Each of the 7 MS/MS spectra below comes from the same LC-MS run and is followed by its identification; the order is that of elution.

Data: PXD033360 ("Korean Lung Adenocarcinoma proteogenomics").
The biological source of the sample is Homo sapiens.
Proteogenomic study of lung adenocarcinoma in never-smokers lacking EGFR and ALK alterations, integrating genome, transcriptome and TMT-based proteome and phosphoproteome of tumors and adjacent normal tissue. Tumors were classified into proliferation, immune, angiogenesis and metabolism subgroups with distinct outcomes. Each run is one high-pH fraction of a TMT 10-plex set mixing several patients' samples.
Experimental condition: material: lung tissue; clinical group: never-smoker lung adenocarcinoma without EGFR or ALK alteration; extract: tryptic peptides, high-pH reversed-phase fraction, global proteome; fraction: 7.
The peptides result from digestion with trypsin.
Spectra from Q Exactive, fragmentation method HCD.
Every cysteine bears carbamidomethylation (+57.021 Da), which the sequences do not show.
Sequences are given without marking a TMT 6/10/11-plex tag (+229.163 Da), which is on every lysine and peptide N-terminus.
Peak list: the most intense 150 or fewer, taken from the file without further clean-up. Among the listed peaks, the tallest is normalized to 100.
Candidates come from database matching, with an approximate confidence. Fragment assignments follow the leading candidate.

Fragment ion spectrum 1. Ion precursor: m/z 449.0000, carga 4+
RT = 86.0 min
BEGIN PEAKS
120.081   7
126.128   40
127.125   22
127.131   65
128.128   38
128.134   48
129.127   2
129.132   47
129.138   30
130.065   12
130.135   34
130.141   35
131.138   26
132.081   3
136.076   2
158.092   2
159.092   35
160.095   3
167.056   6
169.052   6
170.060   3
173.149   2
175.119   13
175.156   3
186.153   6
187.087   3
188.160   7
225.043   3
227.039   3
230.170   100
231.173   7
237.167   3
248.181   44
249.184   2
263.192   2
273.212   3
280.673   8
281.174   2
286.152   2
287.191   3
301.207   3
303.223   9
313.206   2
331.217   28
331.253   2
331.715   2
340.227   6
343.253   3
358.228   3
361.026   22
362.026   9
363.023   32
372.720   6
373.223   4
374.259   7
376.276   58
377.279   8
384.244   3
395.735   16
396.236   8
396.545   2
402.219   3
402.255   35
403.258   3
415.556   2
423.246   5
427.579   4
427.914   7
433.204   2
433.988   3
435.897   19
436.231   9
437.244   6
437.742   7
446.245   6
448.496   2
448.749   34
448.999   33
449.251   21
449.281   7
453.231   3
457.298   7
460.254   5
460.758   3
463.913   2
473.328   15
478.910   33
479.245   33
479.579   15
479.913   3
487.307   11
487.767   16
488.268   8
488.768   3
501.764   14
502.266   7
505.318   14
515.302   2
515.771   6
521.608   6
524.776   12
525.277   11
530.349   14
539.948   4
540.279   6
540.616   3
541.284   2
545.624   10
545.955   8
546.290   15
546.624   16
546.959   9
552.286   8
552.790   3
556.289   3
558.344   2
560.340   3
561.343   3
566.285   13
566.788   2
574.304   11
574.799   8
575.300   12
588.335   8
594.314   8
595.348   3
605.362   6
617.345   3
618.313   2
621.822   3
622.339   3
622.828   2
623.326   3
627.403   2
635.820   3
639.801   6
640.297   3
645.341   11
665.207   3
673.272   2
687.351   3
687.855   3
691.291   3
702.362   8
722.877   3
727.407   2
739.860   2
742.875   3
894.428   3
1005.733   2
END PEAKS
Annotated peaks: reporter ion 126.13 | reporter ion 127.13 | reporter ion 127.13 | reporter ion 128.13 | reporter ion 128.13 | reporter ion 129.13 | reporter ion 129.13 | reporter ion 129.14 | reporter ion 130.14 | reporter ion 130.14 | reporter ion 131.14 | imm(W) 159.09 | imm(W) isotope 160.10 | cleaved tag 230.17 | cleaved tag isotope 231.17 | a1 303.22 | b1 331.22 | b4++ 372.72 | b4++ isotope 373.22 | a2 374.26 | y1 376.28 | y1 isotope 377.28 | b2-H2O 384.24 | y4++ 395.74 | y4++ isotope 396.24 | y7+++ 402.22 | b2 402.26 | b2 isotope 403.26 | b5++ 437.24 | b5++ isotope 437.74 | prec++++ 448.75 | prec++++ isotope 449.00 | prec++++ 2nd isotope 449.25 | y5++ 460.25 | y5++ isotope 460.76 | y2-H2O 487.31 | b6++ 501.76 | b6++ isotope 502.27 | y2 505.32 | y6-H2O++ 515.77 | y6++ 524.78 | y6++ isotope 525.28 | a3 560.34 | a3 isotope 561.34 | b7++ 566.29 | b7++ isotope 566.79 | b3 588.34 | y7-NH3++ 594.31 | b8-NH3++ 635.82 | y8-NH3++ 687.35 | y8-NH3++ isotope 687.86 | y9-NH3++ 722.88 | b4-NH3 727.41
Best match: TAWREEEREK with an M+1 precursor (almost certain)

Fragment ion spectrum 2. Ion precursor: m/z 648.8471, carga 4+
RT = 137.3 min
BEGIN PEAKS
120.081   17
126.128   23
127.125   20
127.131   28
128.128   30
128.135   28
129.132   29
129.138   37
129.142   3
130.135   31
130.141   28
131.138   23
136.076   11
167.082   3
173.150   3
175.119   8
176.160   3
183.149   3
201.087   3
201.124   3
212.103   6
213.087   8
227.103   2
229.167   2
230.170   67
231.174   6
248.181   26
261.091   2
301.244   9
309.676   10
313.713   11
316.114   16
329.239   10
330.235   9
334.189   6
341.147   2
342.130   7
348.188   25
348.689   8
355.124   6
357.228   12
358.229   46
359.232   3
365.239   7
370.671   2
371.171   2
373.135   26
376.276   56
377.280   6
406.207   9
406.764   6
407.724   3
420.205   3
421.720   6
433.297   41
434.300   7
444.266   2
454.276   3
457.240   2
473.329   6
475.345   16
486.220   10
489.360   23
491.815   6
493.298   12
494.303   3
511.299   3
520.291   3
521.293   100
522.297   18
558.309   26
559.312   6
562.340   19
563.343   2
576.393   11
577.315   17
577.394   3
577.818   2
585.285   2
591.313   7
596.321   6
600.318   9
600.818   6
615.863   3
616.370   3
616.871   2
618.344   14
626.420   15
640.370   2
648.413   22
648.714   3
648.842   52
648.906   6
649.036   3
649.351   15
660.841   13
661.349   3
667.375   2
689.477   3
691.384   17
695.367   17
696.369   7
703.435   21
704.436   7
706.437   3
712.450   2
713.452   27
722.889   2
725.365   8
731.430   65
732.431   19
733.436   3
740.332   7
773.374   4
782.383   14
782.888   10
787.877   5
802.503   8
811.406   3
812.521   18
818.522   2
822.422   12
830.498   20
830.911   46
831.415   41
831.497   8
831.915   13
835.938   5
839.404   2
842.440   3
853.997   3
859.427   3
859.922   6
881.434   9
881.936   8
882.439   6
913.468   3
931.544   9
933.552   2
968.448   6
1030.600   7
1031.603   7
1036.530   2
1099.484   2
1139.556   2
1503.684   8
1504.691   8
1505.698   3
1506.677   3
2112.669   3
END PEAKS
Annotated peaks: reporter ion 126.13 | reporter ion 127.13 | reporter ion 127.13 | reporter ion 128.13 | reporter ion 128.14 | reporter ion 129.13 | reporter ion 129.14 | reporter ion 129.14 | reporter ion 130.14 | reporter ion 130.14 | reporter ion 131.14 | imm(Y) 136.08 | internal VT 201.12 | internal PN 212.10 | cleaved tag 230.17 | cleaved tag isotope 231.17 | internal ME 261.09 | internal EEG 316.11 | a1 330.24 | internal PNE 341.15 | internal NEE-H2O 355.12 | b1 358.23 | b1 isotope 359.23 | internal NEE 373.14 | y1 376.28 | y1 isotope 377.28 | y2 433.30 | y2 isotope 434.30 | a2 493.30 | a2 isotope 494.30 | b2 521.29 | b2 isotope 522.30 | y3 562.34 | y3 isotope 563.34 | y8++ 596.32 | b3 618.34 | y9++ 660.84 | y9++ isotope 661.35 | y4 691.38 | a4 703.44 | a4 isotope 704.44 | y10++ 725.37 | b4 731.43 | b4 isotope 732.43 | b4 2nd isotope 733.44 | internal PNEERN 740.33 | y11-H2O++ 773.37 | y11++ 782.38 | y11++ isotope 782.89 | a5 802.50 | y5 822.42 | b5 830.50 | y12++ 830.91 | y12++ isotope 831.42 | b5 isotope 831.50 | y12++ 2nd isotope 831.92 | b12++ 835.94 | y13++ 881.43 | y13++ isotope 881.94 | y13++ 2nd isotope 882.44 | b6 931.54
Best match: QYPLVTPNEERNVMEEGK with an M+1 precursor (almost certain)

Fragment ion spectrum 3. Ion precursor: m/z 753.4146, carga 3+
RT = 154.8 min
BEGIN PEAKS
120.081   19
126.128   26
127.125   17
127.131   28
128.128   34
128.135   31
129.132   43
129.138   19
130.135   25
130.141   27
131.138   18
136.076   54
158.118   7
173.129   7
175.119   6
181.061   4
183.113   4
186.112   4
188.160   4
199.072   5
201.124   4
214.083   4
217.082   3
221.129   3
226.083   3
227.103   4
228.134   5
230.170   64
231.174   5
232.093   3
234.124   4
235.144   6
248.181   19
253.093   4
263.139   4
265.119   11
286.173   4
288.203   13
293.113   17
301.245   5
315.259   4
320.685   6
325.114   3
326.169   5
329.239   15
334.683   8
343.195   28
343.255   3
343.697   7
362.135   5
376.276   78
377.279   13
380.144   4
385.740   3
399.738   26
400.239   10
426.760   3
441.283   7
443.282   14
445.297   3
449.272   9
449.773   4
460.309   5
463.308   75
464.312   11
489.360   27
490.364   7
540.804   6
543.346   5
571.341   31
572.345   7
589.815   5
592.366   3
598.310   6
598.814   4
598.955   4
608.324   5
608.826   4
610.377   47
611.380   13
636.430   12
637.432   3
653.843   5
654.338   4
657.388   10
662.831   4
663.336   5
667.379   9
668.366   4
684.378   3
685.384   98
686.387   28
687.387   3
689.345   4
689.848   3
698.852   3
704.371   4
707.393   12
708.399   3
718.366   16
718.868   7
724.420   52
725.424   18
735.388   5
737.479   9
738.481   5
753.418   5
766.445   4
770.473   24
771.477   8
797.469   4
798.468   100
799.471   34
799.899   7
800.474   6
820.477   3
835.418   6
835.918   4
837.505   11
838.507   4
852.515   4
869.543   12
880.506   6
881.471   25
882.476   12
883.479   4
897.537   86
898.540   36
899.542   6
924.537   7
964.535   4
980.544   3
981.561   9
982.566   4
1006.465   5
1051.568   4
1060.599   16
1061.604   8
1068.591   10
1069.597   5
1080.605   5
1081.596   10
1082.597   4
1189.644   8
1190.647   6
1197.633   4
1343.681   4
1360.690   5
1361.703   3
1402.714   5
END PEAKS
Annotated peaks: imm(F) 120.08 | reporter ion 126.13 | reporter ion 127.13 | reporter ion 127.13 | reporter ion 128.13 | reporter ion 128.14 | reporter ion 129.13 | reporter ion 129.14 | reporter ion 130.14 | reporter ion 130.14 | reporter ion 131.14 | imm(Y) 136.08 | internal SL-CO 173.13 | internal SL-H2O 183.11 | internal ES-H2O 199.07 | internal SL 201.12 | internal SGS-H2O 214.08 | internal ES 217.08 | internal NL 228.13 | cleaved tag 230.17 | cleaved tag isotope 231.17 | internal SGS 232.09 | internal VY-CO 235.14 | internal VY 263.14 | internal YE-CO 265.12 | internal YE 293.11 | a1 301.25 | b1 329.24 | internal YES-H2O 362.14 | y1 376.28 | y1 isotope 377.28 | internal YES 380.14 | b2 443.28 | y2-H2O 445.30 | y2 463.31 | y2 isotope 464.31 | a3 543.35 | b3 571.34 | b3 isotope 572.35 | y3-H2O 592.37 | y3 610.38 | y3 isotope 611.38 | a4 657.39 | b4-H2O 667.38 | b4 685.38 | b4 isotope 686.39 | b4 2nd isotope 687.39 | y4-NH3 707.39 | y4-NH3 isotope 708.40 | y4 724.42 | y4 isotope 725.42 | a5 770.47 | a5 isotope 771.48 | b5 798.47 | b5 isotope 799.47 | b5 2nd isotope 800.47 | y5-NH3 820.48 | y5 837.51 | y5 isotope 838.51 | a6 869.54 | b6-NH3 880.51 | b6 897.54 | b6 isotope 898.54 | b6 2nd isotope 899.54 | y6 924.54 | y7-NH3 964.54 | y7 981.56 | y7 isotope 982.57 | y8-NH3 1051.57 | b7 1060.60 | b7 isotope 1061.60 | y8 1068.59 | y8 isotope 1069.60 | b8 1189.64 | b8 isotope 1190.65 | y9 1197.63 | y10-NH3 1343.68 | y10 1360.69 | y10 isotope 1361.70 | b11-H2O 1402.71
Best match: VNQNLVYESGSLNFSK with an M+1 precursor (almost certain)

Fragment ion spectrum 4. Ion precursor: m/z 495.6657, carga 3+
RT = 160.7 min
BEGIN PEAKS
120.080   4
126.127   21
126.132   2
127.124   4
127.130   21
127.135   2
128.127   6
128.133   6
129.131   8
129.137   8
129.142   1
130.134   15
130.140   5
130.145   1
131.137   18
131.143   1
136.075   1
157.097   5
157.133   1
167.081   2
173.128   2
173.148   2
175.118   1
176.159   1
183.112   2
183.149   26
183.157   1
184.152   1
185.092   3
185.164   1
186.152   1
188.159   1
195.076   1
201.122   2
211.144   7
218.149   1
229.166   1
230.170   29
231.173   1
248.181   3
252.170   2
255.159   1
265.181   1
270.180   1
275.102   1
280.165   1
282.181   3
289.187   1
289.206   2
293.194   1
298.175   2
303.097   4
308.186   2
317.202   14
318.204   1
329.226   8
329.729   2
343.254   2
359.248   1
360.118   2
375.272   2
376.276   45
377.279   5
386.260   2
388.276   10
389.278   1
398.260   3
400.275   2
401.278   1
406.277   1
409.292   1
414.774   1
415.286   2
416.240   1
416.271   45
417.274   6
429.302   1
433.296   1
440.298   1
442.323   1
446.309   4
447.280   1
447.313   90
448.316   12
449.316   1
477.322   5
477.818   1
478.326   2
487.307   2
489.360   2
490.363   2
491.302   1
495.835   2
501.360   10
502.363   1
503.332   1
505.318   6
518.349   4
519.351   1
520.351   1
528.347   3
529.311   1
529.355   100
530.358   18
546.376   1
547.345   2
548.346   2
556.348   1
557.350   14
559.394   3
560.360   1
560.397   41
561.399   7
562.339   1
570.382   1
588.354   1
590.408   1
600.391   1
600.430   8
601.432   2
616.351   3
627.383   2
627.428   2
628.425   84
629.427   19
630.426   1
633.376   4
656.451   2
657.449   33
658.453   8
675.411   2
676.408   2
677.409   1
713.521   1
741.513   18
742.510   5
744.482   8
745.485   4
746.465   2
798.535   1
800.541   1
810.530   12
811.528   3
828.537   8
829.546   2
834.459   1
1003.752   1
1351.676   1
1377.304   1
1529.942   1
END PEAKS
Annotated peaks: reporter ion 126.13 | reporter ion 126.13 | reporter ion 127.12 | reporter ion 127.13 | reporter ion 127.14 | reporter ion 128.13 | reporter ion 128.13 | reporter ion 129.13 | reporter ion 129.14 | reporter ion 129.14 | reporter ion 130.13 | reporter ion 130.14 | reporter ion 130.15 | reporter ion 131.14 | reporter ion 131.14 | internal SP-CO 157.10 | internal SP-H2O 167.08 | internal LS-CO 173.13 | internal LS-H2O 183.11 | internal PL-CO 183.15 | internal PL-CO isotope 184.15 | internal SP 185.09 | internal LS 201.12 | internal PL 211.14 | cleaved tag 230.17 | cleaved tag isotope 231.17 | internal LSP-H2O 280.17 | internal PLA 282.18 | a1 289.21 | internal LSP 298.18 | b1 317.20 | b1 isotope 318.20 | y4++ 329.23 | y4++ isotope 329.73 | y1-NH3 359.25 | y1 376.28 | y1 isotope 377.28 | a2 388.28 | a2 isotope 389.28 | b2-H2O 398.26 | b2 416.27 | b2 isotope 417.27 | y2-H2O 429.30 | y2 447.31 | y2 isotope 448.32 | y2 2nd isotope 449.32 | a3 501.36 | a3 isotope 502.36 | b3 529.36 | b3 isotope 530.36 | y3 560.40 | y3 isotope 561.40 | a4 600.43 | a4 isotope 601.43 | b4 628.43 | b4 isotope 629.43 | b4 2nd isotope 630.43 | y4 657.45 | y4 isotope 658.45 | b5 741.51 | b5 isotope 742.51 | y5 744.48 | y5 isotope 745.49 | a6 800.54 | b6-H2O 810.53 | b6-H2O isotope 811.53 | b6 828.54 | b6 isotope 829.55
Best match: SVLVLSPLAK (almost certain)
Termini: one end was not made by the enzyme

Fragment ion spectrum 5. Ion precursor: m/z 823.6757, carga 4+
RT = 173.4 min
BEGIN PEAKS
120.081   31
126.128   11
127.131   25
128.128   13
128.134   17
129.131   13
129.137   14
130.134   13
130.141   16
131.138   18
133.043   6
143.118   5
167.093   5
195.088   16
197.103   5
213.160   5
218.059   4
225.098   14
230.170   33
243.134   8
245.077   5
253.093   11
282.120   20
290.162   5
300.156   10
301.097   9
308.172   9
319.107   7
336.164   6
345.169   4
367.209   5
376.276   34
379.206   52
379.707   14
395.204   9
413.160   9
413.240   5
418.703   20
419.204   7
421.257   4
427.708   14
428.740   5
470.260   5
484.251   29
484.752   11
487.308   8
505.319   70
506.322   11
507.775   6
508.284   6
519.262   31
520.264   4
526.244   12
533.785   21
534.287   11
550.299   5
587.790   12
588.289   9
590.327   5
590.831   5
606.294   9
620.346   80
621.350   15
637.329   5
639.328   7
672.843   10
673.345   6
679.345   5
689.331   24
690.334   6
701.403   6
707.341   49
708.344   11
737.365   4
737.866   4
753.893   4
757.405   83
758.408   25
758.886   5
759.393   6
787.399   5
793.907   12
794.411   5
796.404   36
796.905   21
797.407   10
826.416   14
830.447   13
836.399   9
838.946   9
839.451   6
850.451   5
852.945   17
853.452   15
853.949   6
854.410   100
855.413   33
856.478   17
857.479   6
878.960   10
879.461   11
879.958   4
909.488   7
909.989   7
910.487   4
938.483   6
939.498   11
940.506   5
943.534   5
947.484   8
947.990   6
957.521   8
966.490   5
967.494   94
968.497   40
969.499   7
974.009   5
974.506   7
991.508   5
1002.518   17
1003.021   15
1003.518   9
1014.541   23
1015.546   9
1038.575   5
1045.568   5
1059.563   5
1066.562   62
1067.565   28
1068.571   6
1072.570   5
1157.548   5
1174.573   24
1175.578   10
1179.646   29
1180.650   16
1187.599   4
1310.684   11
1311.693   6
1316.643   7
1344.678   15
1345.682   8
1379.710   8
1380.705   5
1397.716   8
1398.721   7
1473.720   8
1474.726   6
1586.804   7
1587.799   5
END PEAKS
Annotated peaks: imm(F) 120.08 | reporter ion 126.13 | reporter ion 127.13 | reporter ion 128.13 | reporter ion 128.13 | reporter ion 129.13 | reporter ion 129.14 | reporter ion 130.13 | reporter ion 130.14 | reporter ion 131.14 | imm(C(cam)) 133.04 | internal HG-CO 167.09 | internal HG 195.09 | internal SH-CO 197.10 | internal LV 213.16 | internal CG 218.06 | internal SH 225.10 | cleaved tag 230.17 | internal LE 243.13 | internal DE 245.08 | internal HD 253.09 | internal SHG 282.12 | internal LEG 300.16 | internal CGT-H2O 301.10 | internal HGI 308.17 | internal CGT 319.11 | y1 376.28 | y4++ 379.21 | y4++ isotope 379.71 | internal SHGI 395.20 | internal MSHG 413.16 | internal GILE 413.24 | internal HGIL 421.26 | y5++ 428.74 | y6-H2O++ 470.26 | y2-H2O 487.31 | y2 505.32 | y2 isotope 506.32 | y7++ 507.78 | b3 519.26 | b3 isotope 520.26 | y8++ 587.79 | y8++ isotope 588.29 | b4 606.29 | y3 620.35 | y3 isotope 621.35 | y10++ 672.84 | y10++ isotope 673.35 | a5 679.35 | b5-H2O 689.33 | b5-H2O isotope 690.33 | b5 707.34 | b5 isotope 708.34 | y11++ 737.37 | y11++ isotope 737.87 | y4 757.41 | y4 isotope 758.41 | b12-H2O++ 758.89 | b12-H2O++ isotope 759.39 | b13-H2O++ 787.40 | y12++ 793.91 | y12++ isotope 794.41 | b13++ 796.40 | b13++ isotope 796.91 | b13++ 2nd isotope 797.41 | a6 826.42 | b6-H2O 836.40 | y13++ 850.45 | b14++ 852.95 | b14++ isotope 853.45 | b14++ 2nd isotope 853.95 | b6 854.41 | b6 isotope 855.41 | y5 856.48 | y5 isotope 857.48 | y14++ 878.96 | y14++ isotope 879.46 | y14++ 2nd isotope 879.96 | b15++ 909.49 | b15++ isotope 909.99 | b15++ 2nd isotope 910.49 | y15-H2O++ 938.48 | a7 939.50 | a7 isotope 940.51 | y15++ 947.48 | y15++ isotope 947.99 | y6 957.52 | b7 967.49 | b7 isotope 968.50 | b7 2nd isotope 969.50 | b16++ 974.01 | b16++ isotope 974.51 | b17++ 1002.52 | b17++ isotope 1003.02 | b17++ 2nd isotope 1003.52 | y7 1014.54 | y7 isotope 1015.55 | b8 1066.56 | b8 isotope 1067.57 | b8 2nd isotope 1068.57 | y8-NH3 1157.55 | y8 1174.57 | y8 isotope 1175.58 | b9 1179.65 | b9 isotope 1180.65 | b10 1310.68 | b10 isotope 1311.69 | y10 1344.68 | y10 isotope 1345.68 | b11-H2O 1379.71 | b11-H2O isotope 1380.71 | b11 1397.72 | b11 isotope 1398.72 | y11 1473.72 | y11 isotope 1474.73 | y12 1586.80 | y12 isotope 1587.80
Best match: SSDSTFLVLMSHGILEGICGTVHDEK with an M+1 precursor (almost certain)

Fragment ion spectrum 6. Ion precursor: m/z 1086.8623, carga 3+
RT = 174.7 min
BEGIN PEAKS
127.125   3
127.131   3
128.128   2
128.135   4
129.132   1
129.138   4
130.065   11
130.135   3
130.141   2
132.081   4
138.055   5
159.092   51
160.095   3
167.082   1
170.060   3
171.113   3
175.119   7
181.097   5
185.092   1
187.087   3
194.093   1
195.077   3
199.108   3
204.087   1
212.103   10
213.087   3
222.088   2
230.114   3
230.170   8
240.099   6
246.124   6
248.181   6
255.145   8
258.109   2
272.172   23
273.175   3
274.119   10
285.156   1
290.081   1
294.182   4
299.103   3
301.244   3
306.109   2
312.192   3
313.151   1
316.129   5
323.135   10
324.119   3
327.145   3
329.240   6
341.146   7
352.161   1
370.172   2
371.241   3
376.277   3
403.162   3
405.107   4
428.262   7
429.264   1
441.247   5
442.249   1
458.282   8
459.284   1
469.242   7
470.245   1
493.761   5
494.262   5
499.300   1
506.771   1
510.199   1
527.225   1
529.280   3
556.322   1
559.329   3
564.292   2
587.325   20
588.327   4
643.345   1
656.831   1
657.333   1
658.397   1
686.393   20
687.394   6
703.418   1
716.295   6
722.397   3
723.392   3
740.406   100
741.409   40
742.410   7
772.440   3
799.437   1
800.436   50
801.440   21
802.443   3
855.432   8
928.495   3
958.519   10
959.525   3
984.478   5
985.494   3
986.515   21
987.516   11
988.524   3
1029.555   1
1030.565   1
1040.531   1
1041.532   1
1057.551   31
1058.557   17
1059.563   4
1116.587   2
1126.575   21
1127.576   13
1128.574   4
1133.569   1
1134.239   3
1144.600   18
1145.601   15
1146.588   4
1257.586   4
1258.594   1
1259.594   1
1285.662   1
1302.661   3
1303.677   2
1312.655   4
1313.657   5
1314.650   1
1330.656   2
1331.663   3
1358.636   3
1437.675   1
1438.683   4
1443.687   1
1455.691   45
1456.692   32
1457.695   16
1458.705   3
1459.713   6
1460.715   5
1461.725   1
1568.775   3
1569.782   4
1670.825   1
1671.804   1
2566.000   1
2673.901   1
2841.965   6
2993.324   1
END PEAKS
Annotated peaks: reporter ion 127.13 | reporter ion 127.13 | reporter ion 128.13 | reporter ion 128.14 | reporter ion 129.13 | reporter ion 129.14 | reporter ion 130.14 | reporter ion 130.14 | imm(W) 159.09 | imm(W) isotope 160.10 | internal PS-H2O 167.08 | internal PT-CO 171.11 | y1 175.12 | internal PT-H2O 181.10 | internal PS 185.09 | internal PT 199.11 | internal QT-H2O 212.10 | internal DP 213.09 | internal QT 230.11 | cleaved tag 230.17 | internal EQ-H2O 240.10 | internal SW-CO 246.12 | y2-NH3 255.15 | internal EQ 258.11 | y2 272.17 | y2 isotope 273.18 | internal SW 274.12 | internal GAGV 285.16 | internal CE 290.08 | internal TLP-H2O 294.18 | a1 301.24 | internal TLP 312.19 | internal PSGA 313.15 | internal WE 316.13 | b1 329.24 | internal PSGAG 370.17 | y3 371.24 | internal SWE 403.16 | internal CED 405.11 | y4 428.26 | y4 isotope 429.26 | b2 458.28 | b2 isotope 459.28 | internal PSGAGV 469.24 | internal PSGAGV isotope 470.25 | y5 499.30 | y6 556.32 | a3 559.33 | b3 587.33 | b3 isotope 588.33 | a4 658.40 | b4 686.39 | b4 isotope 687.39 | internal PTLCED 716.30 | y8-H2O 722.40 | y8 740.41 | y8 isotope 741.41 | y8 2nd isotope 742.41 | a5 772.44 | b5 800.44 | b5 isotope 801.44 | b5 2nd isotope 802.44 | y9 855.43 | a6 958.52 | a6 isotope 959.53 | y10 984.48 | b6 986.52 | b6 isotope 987.52 | b6 2nd isotope 988.52 | a7 1029.56 | a7 isotope 1030.57 | b7-NH3 1040.53 | b7-NH3 isotope 1041.53 | b7 1057.55 | b7 isotope 1058.56 | b7 2nd isotope 1059.56 | b8-H2O 1126.58 | b8-H2O isotope 1127.58 | b8-H2O 2nd isotope 1128.57 | y12 1257.59 | y12 isotope 1258.59 | y12 2nd isotope 1259.59 | a9 1302.66 | b9-H2O 1312.66 | b9-H2O isotope 1313.66 | b9-H2O 2nd isotope 1314.65 | b9 1330.66 | b9 isotope 1331.66 | y13 1358.64 | y14-H2O 1437.68 | y14-H2O isotope 1438.68 | y14 1455.69 | y14 isotope 1456.69 | y14 2nd isotope 1457.70 | y14 3rd isotope 1458.71 | b10 1459.71 | b10 isotope 1460.72 | b10 2nd isotope 1461.73 | y15 1568.78 | y15 isotope 1569.78
Best match: VEEVNWASWEQTLPTLCEDPSGAGVPR with an M+2 precursor (highly likely) / VEEVNWASWEQ[+0.9840]TLPTLCEDPSGAGVPR with an M+1 precursor (less likely)

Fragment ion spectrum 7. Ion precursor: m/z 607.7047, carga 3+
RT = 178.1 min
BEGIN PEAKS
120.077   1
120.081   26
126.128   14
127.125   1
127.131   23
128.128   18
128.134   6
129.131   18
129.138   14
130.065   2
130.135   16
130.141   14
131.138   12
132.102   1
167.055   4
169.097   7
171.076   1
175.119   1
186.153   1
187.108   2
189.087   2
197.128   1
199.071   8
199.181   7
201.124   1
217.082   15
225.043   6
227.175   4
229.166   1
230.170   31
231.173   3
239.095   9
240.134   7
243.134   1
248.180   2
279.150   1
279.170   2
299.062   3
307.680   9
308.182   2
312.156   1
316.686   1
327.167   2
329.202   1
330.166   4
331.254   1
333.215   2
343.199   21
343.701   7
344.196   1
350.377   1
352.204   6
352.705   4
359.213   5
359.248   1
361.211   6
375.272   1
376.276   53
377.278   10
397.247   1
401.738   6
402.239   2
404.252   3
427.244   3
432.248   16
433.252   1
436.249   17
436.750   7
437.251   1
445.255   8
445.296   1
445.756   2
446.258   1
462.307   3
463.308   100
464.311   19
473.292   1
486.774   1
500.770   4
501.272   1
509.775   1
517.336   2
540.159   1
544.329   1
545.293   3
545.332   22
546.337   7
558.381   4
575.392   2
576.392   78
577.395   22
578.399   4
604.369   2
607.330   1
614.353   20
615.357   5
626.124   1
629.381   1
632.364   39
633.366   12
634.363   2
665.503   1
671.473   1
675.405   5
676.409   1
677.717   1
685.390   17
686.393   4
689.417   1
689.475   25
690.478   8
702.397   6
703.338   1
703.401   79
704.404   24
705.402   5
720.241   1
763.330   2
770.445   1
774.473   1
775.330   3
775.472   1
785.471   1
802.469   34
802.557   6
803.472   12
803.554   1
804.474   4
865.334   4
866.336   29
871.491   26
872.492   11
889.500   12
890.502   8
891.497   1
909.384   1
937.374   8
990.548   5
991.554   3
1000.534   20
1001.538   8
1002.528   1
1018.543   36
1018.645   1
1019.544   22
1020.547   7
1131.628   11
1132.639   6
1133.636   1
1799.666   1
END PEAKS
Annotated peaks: reporter ion 126.13 | reporter ion 127.13 | reporter ion 127.13 | reporter ion 128.13 | reporter ion 128.13 | reporter ion 129.13 | reporter ion 129.14 | reporter ion 130.14 | reporter ion 130.14 | reporter ion 131.14 | internal VS-H2O 169.10 | internal VS 187.11 | internal SE-CO 189.09 | internal SE-H2O 199.07 | internal LI-CO 199.18 | internal LS 201.12 | internal SE 217.08 | internal LI 227.18 | cleaved tag 230.17 | cleaved tag isotope 231.17 | internal EL 243.13 | internal SEL-H2O 312.16 | internal SEL 330.17 | a1 333.22 | internal ALSA 343.20 | y1-NH3 359.25 | b1 361.21 | y1 376.28 | y1 isotope 377.28 | a2 404.25 | b2 432.25 | b2 isotope 433.25 | y2-H2O 445.30 | y2 463.31 | y2 isotope 464.31 | a3 517.34 | b3 545.33 | b3 isotope 546.34 | y3-H2O 558.38 | y3 576.39 | y3 isotope 577.40 | y3 2nd isotope 578.40 | a4 604.37 | b4-H2O 614.35 | b4-H2O isotope 615.36 | y10-H2O++ 629.38 | b4 632.36 | b4 isotope 633.37 | b4 2nd isotope 634.36 | a5 675.41 | a5 isotope 676.41 | b5-H2O 685.39 | b5-H2O isotope 686.39 | y4 689.48 | y4 isotope 690.48 | b5 703.40 | b5 isotope 704.40 | b5 2nd isotope 705.40 | a6 774.47 | a6 isotope 775.47 | b6 802.47 | y5 802.56 | b6 isotope 803.47 | y5 isotope 803.55 | b6 2nd isotope 804.47 | b7-H2O 871.49 | b7-H2O isotope 872.49 | b7 889.50 | b7 isotope 890.50 | a8 990.55 | a8 isotope 991.55 | b8-H2O 1000.53 | b8-H2O isotope 1001.54 | b8 1018.54 | b8 isotope 1019.54 | b8 2nd isotope 1020.55 | b9 1131.63 | b9 isotope 1132.64 | b9 2nd isotope 1133.64
Best match: MALSAVSELILSK with an M+1 precursor (almost certain)